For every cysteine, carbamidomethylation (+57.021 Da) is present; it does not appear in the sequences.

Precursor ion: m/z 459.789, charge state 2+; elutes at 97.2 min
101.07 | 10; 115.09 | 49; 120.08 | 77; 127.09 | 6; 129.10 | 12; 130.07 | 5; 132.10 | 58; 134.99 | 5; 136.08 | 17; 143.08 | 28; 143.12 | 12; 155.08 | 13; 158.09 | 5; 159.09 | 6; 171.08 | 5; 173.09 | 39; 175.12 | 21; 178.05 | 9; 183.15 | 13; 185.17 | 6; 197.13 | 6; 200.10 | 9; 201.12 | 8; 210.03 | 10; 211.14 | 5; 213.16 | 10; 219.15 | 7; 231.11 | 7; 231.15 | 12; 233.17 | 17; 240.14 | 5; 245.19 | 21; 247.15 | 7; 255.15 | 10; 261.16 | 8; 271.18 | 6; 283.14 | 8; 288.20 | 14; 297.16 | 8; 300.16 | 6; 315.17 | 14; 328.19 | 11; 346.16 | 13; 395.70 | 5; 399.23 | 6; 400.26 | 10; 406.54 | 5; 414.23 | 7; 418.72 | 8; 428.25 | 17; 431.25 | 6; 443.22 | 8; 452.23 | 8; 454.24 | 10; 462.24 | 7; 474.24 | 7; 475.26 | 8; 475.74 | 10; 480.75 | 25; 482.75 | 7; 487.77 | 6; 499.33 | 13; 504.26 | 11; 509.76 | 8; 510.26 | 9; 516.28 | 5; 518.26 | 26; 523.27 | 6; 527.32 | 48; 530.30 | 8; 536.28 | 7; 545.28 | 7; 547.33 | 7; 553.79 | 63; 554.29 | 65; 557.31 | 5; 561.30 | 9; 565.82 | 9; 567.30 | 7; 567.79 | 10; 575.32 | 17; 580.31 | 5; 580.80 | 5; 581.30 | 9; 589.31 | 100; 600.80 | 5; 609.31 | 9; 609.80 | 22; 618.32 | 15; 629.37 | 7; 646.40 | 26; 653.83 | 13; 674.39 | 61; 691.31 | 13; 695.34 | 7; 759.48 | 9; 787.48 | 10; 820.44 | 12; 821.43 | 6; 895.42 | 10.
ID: KADIVFLL (prob. 98%)
Modifications: none | Cleavages seen: 5 of 7 | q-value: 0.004 | Source protein: Collagen alpha-3(VI) chain (COL6A3, P12111) | Protein positions: 1637-1644 | Observed mass: 917.563 Da
Ions assigned: imm. F (120.08), y1 (132.10), y2 (245.19), b3-H2O (297.16), internal ADI (300.16), b3 (315.17), internal DIV (328.19), internal ADIV (399.23), a4 (400.26), b4 (428.25), internal DIVF (475.26), a5 (499.33), b5 (527.32), a6 (646.40), b6 (674.39), a7 (759.48), b7 (787.48)

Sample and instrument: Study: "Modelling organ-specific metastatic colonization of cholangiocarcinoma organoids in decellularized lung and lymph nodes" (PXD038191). Species: Homo sapiens. Decellularized human lung and lymph node extracellular matrix scaffolds were profiled by proteomics to define tissue-specific ECM composition. The scaffolds serve as a model of metastatic colonization by cholangiocarcinoma organoids. This deposit covers the decellularized tissue samples, label-free. For digestion, trypsin was used. The measurements used Orbitrap Fusion Lumos as the mass spectrometer and HCD for fragmentation.